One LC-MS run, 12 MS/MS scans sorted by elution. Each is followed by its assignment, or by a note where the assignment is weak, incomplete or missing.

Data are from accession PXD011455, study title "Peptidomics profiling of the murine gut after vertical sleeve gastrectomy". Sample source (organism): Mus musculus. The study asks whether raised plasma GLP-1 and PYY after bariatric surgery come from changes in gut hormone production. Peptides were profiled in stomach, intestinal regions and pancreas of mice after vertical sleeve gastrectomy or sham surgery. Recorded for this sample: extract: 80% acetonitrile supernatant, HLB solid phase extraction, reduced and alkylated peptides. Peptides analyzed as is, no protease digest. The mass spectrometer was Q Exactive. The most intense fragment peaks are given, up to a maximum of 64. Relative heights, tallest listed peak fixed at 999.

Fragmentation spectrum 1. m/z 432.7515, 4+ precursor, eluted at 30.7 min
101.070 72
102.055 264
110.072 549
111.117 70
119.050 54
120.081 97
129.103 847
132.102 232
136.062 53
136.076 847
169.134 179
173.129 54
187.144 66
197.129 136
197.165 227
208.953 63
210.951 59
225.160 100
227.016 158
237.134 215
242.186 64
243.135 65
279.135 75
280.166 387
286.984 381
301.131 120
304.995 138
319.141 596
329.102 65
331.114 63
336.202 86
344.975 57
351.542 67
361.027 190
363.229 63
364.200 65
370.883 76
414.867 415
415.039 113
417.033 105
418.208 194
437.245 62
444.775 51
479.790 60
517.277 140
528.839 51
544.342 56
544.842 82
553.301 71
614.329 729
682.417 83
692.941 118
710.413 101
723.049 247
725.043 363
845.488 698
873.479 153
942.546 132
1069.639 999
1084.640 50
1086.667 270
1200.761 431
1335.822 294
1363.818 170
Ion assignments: {"y2 +HY": 319.141, "y3 +V": 418.208, "y4 +V": 517.277, "y5 +P": 614.329, "b2 +KL": 242.186, "y2-H2O": 301.131, "b2-NH3": 225.160, "int VVH": 336.202, "Q immonium": 101.070, "E immonium": 102.055, "H immonium": 110.072, "Y immonium": 136.076}
Peptide: KLPVKKQEYPVVHY, strong
Mass error: -0.1 ppm
Matched intensity: 29%
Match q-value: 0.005
Source protein: Bile salt-activated lipase (Cel, Q64285)
Residues: 291-304

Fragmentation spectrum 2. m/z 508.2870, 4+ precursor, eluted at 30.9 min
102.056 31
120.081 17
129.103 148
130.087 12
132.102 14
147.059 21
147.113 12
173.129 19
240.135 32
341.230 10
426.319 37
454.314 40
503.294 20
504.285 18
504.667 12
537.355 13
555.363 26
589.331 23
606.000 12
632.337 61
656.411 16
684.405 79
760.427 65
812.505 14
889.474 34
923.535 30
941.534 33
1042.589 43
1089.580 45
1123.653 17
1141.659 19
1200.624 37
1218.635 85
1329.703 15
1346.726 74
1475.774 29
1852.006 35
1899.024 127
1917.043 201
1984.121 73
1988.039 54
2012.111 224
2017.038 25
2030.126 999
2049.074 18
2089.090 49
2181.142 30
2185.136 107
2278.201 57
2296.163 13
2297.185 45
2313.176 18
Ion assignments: {"y1 +I": 132.102, "y4 +RQS": 503.294, "y5 +E": 632.337, "y6 +K": 760.427, "y7 +E": 889.474, "y10 +ETV": 1218.635, "y11 +K": 1346.726, "y12 +E": 1475.774, "y16": 1917.043, "b3 +LRA": 341.230, "b4 +I": 454.314, "b5 +T": 555.363, "b6 +E": 684.405, "b7 +K": 812.505, "b8 +E": 941.534, "b9 +T": 1042.589, "b10 +V": 1141.659, "b16": 1899.024, "y10-H2O": 1200.624, "y11-NH3": 1329.703, "b5-H2O": 537.355, "b8-H2O": 923.535, "b10-H2O": 1123.653, "a4": 426.319, "a6": 656.411, "prec": 2030.126, "E immonium": 102.056}
Peptide: LRAITEKETVEKERQSI, very strong
Mass error: +1.0 ppm
Matched intensity: 66%
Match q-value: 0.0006
Source protein: Secretogranin-3 (Scg3, P47867)
Residues: 81-97

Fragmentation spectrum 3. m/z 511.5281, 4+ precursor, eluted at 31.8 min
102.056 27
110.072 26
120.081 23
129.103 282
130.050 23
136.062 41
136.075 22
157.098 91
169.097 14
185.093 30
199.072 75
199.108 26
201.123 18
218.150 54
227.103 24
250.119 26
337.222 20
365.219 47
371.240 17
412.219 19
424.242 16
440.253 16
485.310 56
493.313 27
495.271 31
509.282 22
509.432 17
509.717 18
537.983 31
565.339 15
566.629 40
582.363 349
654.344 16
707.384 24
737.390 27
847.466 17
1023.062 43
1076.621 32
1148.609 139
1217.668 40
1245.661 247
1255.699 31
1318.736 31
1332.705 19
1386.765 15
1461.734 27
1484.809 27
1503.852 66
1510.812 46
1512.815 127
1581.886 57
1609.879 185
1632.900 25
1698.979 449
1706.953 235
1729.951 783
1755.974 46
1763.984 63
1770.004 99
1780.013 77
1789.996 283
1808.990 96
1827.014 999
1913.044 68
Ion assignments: {"y2 +KA": 218.150, "y5 +PAV": 485.310, "y6 +P": 582.363, "y9 +AGH": 847.466, "y9++": 424.242, "y11 +TK": 1076.621, "y13 +LE": 1318.736, "y13+++": 440.253, "y15 +GK": 1503.852, "y16 +E": 1632.900, "y17 +P": 1729.951, "y18 +P": 1827.014, "b1 +[+42.0106]-S": 130.050, "b14": 1461.734, "y2-NH3": 201.123, "y6-NH3": 565.339, "y18-H2O": 1808.990, "b2-H2O": 199.072, "a1": 102.056, "int SP-CO": 157.098, "int PA": 169.097, "int SP": 185.093, "int PE-CO": 199.108, "int PE": 227.103, "int PPAV": 365.219, "int PEGK": 412.219, "int PPAVK": 493.313, "int PEGKLE": 654.344, "H immonium": 110.072}
Peptide: [+42.0106]-SSPPEGKLETKAGHPPAVKA, very strong
Mass error: +1.8 ppm
Matched intensity: 51%
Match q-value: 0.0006
Source protein: Death-associated protein 1 (Dap, Q91XC8)
Residues: 2-21

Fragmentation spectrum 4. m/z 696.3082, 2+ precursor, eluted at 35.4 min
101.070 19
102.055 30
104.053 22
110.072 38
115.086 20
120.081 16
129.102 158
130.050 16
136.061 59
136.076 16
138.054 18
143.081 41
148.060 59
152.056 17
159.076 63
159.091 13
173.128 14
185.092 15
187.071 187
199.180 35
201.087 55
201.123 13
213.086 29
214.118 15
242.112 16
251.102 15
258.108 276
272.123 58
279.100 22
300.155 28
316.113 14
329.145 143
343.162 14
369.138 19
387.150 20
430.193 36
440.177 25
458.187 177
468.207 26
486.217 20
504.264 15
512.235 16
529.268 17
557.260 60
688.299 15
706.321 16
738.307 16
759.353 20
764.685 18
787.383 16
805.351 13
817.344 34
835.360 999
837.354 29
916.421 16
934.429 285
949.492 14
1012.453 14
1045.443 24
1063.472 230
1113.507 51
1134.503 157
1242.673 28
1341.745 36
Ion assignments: {"y1 +E": 148.060, "y2 +M": 279.100, "y6": 738.307, "y7 +P": 835.360, "y8 +V": 934.429, "y9 +E": 1063.472, "y10 +A": 1134.503, "b2 +DA": 187.071, "b3 +A": 258.108, "b4 +A": 329.145, "b5 +E": 458.187, "b6 +V": 557.260, "b11": 1113.507, "y1-H2O": 130.050, "y7-H2O": 817.344, "y8-H2O": 916.421, "b5-H2O": 440.177, "a2": 159.076, "a5": 430.193, "int AA-CO": 115.086, "int AA": 143.081, "int PS": 185.092, "int AE": 201.087, "int AAA": 214.118, "int AAE": 272.123, "int AEV": 300.155, "int AAAE": 343.162, "E immonium": 102.055, "M immonium": 104.053}
Peptide: DAAAEVPSRDTME, very strong
Mass error: -1.2 ppm
Matched intensity: 78%
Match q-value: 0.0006
Source protein: Chromogranin-A (Chga, P26339)
Residues: 139-151

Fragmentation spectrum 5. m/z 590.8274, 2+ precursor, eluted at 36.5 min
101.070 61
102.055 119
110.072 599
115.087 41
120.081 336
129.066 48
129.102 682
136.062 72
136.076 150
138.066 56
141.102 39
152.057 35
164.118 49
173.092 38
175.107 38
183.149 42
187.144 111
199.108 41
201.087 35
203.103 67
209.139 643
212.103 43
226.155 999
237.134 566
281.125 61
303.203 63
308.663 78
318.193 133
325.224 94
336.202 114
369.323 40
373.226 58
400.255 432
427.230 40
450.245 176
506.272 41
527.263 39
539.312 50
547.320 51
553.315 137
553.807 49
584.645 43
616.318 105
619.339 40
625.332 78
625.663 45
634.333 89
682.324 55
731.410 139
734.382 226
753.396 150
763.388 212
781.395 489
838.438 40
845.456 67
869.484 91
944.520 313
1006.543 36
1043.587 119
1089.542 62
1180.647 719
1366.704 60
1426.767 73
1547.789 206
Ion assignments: {"y2 +VG": 175.107, "y3 +K": 303.203, "y4 +P": 400.255, "y5 +F": 547.320, "y7 +PS": 731.410, "y8 +N": 845.456, "y9 +V": 944.520, "y10 +V": 1043.587, "b2 +HV": 237.134, "b3 +V": 336.202, "b4 +N": 450.245, "b6 +PS": 634.333, "b7 +F": 781.395, "b9 +PK": 1006.543, "b10++ +V": 553.315, "b3-H2O": 318.193, "b6-H2O": 616.318, "b6-H2O++": 308.663, "b7-H2O": 763.388, "a2": 209.139, "prec": 1180.647, "int NP": 212.103, "int PK": 226.155, "int PKV": 325.224, "H immonium": 110.072, "F immonium": 120.081}
Peptide: HVVNPSFPKVG, very strong
Mass error: +0.2 ppm
Matched intensity: 68%
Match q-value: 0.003
Source protein: Inactive pancreatic lipase-related protein 1 (Pnliprp1, Q5BKQ4)
Residues: 423-433

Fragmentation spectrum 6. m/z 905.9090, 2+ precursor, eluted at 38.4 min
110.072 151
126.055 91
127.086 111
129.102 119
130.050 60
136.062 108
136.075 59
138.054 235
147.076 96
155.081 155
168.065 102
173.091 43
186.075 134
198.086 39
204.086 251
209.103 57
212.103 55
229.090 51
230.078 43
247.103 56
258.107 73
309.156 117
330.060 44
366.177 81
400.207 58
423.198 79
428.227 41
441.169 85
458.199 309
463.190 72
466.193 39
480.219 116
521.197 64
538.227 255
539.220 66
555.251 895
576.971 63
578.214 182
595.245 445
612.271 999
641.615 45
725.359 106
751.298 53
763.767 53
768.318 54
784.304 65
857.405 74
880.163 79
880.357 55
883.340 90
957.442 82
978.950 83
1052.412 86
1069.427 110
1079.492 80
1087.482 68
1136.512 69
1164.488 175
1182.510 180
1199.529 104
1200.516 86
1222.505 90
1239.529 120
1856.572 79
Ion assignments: {"y2 +NN": 247.103, "y4 +PN": 458.199, "y5 +P": 555.251, "y6 +G": 612.271, "y7 +I": 725.359, "b4": 428.227, "b10": 1199.529, "y2-NH3": 230.078, "y4-NH3": 441.169, "y5-NH3": 538.227, "y6-NH3": 595.245, "b7-NH3": 768.318, "b9-NH3": 1069.427, "b10-NH3": 1182.510, "b11-NH3": 1239.529, "int GP-CO": 127.086, "int GP": 155.081, "int PN": 212.103, "int PPN": 309.156, "int GPPN": 366.177, "int PPNN": 423.198}
Peptide: QNGKDQNDWIGPPNNN, strong
Mass error: +0.2 ppm
Matched intensity: 54%
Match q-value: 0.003

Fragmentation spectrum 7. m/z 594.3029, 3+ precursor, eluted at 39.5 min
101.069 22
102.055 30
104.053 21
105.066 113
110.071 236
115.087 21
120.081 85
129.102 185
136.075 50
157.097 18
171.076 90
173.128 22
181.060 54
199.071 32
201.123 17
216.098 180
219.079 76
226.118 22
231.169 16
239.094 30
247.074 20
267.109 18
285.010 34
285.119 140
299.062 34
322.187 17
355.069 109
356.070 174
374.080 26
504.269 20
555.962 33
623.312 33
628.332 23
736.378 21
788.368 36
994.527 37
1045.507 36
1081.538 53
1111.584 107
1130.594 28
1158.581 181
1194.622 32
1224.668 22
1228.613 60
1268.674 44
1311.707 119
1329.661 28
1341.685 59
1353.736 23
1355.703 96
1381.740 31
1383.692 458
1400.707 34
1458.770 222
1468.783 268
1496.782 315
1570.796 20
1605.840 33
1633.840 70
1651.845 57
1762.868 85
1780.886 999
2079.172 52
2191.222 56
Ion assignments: {"y2 +HE": 285.119, "y5 +PQI": 623.312, "y15+++": 555.962, "b7": 788.368, "b10 +SGL": 1045.507, "b11 +L": 1158.581, "b12++ +P": 628.332, "b13 +Q": 1383.692, "b14 +I": 1496.782, "b15 +H": 1633.840, "y2-H2O": 267.109, "a11": 1130.594, "a13": 1355.703, "a14": 1468.783, "a15": 1605.840, "prec": 1780.886, "E immonium": 102.055, "H immonium": 110.071}
Peptide: DRSASRDSGLLPQIHE, strong
Mass error: +0.3 ppm
Matched intensity: 53%
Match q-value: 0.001
Source protein: CUB and zona pellucida-like domain-containing protein 1 (Cuzd1, P70412)
Residues: 543-558

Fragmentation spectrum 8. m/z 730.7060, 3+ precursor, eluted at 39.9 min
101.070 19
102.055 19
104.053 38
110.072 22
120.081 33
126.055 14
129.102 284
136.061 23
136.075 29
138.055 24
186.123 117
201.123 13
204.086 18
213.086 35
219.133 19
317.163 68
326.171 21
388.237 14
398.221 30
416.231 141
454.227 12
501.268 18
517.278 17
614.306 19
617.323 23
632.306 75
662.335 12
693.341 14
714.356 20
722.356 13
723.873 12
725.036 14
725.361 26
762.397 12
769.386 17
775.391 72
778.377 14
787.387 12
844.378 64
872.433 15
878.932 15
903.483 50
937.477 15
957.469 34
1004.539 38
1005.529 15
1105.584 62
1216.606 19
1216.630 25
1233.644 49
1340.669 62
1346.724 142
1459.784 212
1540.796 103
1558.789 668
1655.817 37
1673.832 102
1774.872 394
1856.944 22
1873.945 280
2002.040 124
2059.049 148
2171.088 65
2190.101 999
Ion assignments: {"y2 +SL": 219.133, "y7": 775.391, "y8 +K": 903.483, "y9 +T": 1004.539, "y10 +T": 1105.584, "y11 +Q": 1233.644, "y11++": 617.323, "y12 +I": 1346.724, "y14 +PD": 1558.789, "y15 +D": 1673.832, "y16 +T": 1774.872, "y17 +V": 1873.945, "y17++": 937.477, "y18 +K": 2002.040, "b3 +MGK": 317.163, "b4 +V": 416.231, "b5 +T": 517.278, "b6 +D": 632.306, "b8 +PD": 844.378, "b9 +I": 957.469, "b16++": 872.433, "b17 +L": 1856.944, "y2-H2O": 201.123, "y11-NH3": 1216.606, "y14-H2O": 1540.796, "y15-H2O": 1655.817, "y16-H2O++": 878.932, "b4-H2O": 398.221, "a4": 388.237, "prec-NH3+++": 725.036, "prec": 2190.101, "int GK": 186.123, "int DP": 213.086, "int PDI": 326.171, "int PDIQ": 454.227, "Q immonium": 101.070, "M immonium": 104.053}
Peptide: MGKVTDPDIQTTKGRDLDSL, very strong
Mass error: -1.7 ppm
Matched intensity: 77%
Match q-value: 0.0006
Source protein: Serpin I2 (Serpini2, Q9JK88)
Residues: 386-405

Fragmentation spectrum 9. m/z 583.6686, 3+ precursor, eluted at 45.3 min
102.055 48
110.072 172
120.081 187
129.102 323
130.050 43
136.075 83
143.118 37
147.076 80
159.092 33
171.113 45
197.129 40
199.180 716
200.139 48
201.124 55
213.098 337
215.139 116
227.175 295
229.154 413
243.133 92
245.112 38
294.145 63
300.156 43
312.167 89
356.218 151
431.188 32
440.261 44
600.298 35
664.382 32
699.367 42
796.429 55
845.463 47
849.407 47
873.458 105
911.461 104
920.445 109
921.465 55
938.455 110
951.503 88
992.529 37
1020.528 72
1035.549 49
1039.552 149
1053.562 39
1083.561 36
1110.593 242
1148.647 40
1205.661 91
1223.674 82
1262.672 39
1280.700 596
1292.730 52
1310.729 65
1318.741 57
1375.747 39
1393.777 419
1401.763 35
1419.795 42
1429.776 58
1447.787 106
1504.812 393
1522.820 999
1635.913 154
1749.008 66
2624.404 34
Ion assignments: {"y2 +HG": 213.098, "y3 +V": 312.167, "y4 +K": 440.261, "y7 +DQL": 796.429, "y8 +D": 911.461, "y9 +K": 1039.552, "y10 +A": 1110.593, "y11 +L": 1223.674, "y12 +G": 1280.700, "y13 +I": 1393.777, "y14 +E": 1522.820, "y15 +I": 1635.913, "b2 +LI": 227.175, "b3 +E": 356.218, "y6-NH3": 664.382, "y11-H2O": 1205.661, "y14-H2O": 1504.812, "a2": 199.180, "int IG-CO": 143.118, "int IG": 171.113, "int AK": 200.139, "int IE-CO": 215.139, "int IE": 243.133, "int EIG": 300.156, "E immonium": 102.055, "H immonium": 110.072}
Peptide: LIEIGLAKDDQLKVHG, very strong
Mass error: +0.4 ppm
Matched intensity: 66%
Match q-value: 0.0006
Source protein: Eukaryotic translation initiation factor 1 (Eif1, P48024)
Residues: 97-112

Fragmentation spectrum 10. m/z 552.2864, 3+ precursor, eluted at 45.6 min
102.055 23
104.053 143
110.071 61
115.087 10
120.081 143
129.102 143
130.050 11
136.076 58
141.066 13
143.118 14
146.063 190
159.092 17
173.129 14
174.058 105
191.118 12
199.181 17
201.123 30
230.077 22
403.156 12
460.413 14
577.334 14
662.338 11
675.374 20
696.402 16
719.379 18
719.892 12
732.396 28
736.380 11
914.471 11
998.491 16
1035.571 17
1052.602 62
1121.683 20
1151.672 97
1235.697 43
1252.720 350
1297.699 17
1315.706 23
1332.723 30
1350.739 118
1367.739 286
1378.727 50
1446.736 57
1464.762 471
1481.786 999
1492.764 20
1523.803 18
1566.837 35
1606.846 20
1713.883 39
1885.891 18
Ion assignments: {"y8": 1052.602, "y9 +V": 1151.672, "y10 +T": 1252.720, "y11 +D": 1367.739, "y12 +N": 1481.786, "b1 +[+42.0106]-M": 174.058, "y8-NH3": 1035.571, "y10-NH3": 1235.697, "y11-H2O++": 675.374, "y12-NH3": 1464.762, "y12-H2O++": 732.396, "a1": 146.063, "int TV-CO": 173.129, "int TV": 201.123, "int ND": 230.077, "M immonium": 104.053, "F immonium": 120.081}
Peptide: [+42.0106]-MNDTVTIRTRKFM, weak; alternatively [+42.0106]-MNDTVTLRTRKFM, weak
Leucine and isoleucine cannot be told apart here.

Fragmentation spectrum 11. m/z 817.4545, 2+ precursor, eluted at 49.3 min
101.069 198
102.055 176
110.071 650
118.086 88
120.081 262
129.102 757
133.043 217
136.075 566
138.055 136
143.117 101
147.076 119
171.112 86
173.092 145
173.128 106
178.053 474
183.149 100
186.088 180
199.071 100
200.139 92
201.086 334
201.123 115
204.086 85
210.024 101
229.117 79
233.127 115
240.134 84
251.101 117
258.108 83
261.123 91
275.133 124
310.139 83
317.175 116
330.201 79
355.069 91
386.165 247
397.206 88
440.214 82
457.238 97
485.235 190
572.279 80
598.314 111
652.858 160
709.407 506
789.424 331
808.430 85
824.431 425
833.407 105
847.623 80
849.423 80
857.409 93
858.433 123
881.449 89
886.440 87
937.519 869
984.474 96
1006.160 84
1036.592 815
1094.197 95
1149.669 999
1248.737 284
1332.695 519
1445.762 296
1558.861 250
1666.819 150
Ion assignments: {"y7": 709.407, "y8 +D": 824.431, "y9 +L": 937.519, "y10 +V": 1036.592, "y11 +L": 1149.669, "y12 +V": 1248.737, "b2 +AE": 201.086, "b3 +G": 258.108, "b4 +Q": 386.165, "b5 +V": 485.235, "b6 +L": 598.314, "b13": 1332.695, "b15 +LL": 1558.861, "y2-H2O": 171.112, "a2": 173.092, "a5": 457.238, "int GQ": 186.088, "int LD-CO": 201.123, "int LD": 229.117, "Q immonium": 101.069, "E immonium": 102.055, "H immonium": 110.071}
Peptide: AEGQVLVLDGRGHLLG, very strong
Mass error: -0.2 ppm
Matched intensity: 53%
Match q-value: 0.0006
Source protein: Large ribosomal subunit protein uL13 (Rpl13a, P19253)
Residues: 2-17

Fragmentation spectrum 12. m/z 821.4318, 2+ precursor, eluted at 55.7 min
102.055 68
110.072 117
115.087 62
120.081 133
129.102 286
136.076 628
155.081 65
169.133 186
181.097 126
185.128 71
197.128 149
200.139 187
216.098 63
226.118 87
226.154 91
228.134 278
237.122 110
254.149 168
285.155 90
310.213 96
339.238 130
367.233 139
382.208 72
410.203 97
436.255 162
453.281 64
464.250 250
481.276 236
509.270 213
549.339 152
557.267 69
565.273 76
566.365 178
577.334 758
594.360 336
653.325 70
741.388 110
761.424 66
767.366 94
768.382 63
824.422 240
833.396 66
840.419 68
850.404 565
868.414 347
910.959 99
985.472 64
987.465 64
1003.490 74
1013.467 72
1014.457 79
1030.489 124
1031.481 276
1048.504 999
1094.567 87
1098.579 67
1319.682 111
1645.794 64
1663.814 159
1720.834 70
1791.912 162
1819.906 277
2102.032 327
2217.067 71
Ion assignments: {"y1 +Y-[-0.9840]": 181.097, "y10": 1048.504, "b2 +NL": 228.134, "b3 +G": 285.155, "b4 +P": 382.208, "b5 +V": 481.276, "b6 +L": 594.360, "y10-H2O": 1030.489, "y10-NH3": 1031.481, "b5-NH3": 464.250, "b6-NH3": 577.334, "a2": 200.139, "a5": 453.281, "a6": 566.365, "int GPV": 254.149, "int PVL": 310.213, "int LGPV": 367.233, "int PPTN": 410.203, "int PPTNV": 509.270, "Y immonium": 136.076}
Peptide: NLGPVLPPTNVGSNTY-[-0.9840], strong
Mass error: -1.9 ppm
Matched intensity: 49%
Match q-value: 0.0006
Source protein: Islet amyloid polypeptide (Iapp, P12968)
Residues: 59-74